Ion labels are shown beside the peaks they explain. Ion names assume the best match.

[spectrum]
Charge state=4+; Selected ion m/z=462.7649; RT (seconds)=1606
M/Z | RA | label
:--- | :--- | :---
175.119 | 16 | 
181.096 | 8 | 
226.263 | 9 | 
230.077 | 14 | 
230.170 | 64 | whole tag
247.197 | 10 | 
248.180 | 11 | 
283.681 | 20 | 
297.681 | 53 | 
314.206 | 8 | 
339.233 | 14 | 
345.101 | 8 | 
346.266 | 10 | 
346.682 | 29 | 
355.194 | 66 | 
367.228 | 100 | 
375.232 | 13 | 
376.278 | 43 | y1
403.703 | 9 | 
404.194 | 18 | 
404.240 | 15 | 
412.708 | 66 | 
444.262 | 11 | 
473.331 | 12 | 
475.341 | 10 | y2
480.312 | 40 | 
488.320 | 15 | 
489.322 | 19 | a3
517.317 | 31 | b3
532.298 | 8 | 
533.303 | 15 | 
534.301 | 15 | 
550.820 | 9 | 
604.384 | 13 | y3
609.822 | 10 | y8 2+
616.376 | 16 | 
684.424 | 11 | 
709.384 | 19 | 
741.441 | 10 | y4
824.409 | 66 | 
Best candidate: (+229.16)-SSIIPQDHHEVK(+229.16)
Estimated confidence: 0.99
Calculated mass: 1847.0307 Da
Share of listed intensity explained: 21%
Bond coverage: 6 of 11
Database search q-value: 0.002
Protein: DmX-like protein 2 (DMXL2, Q8TDJ6)
Protein positions: 205-216
Organism: Homo sapiens
Neutral mass: 1847.030 Da
Order not shown by the fragments: S1-I3, P5-H8

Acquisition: This one is from Homo sapiens. Protease for the digest: trypsin. Instrument: Orbitrap Fusion; fragmentation: HCD.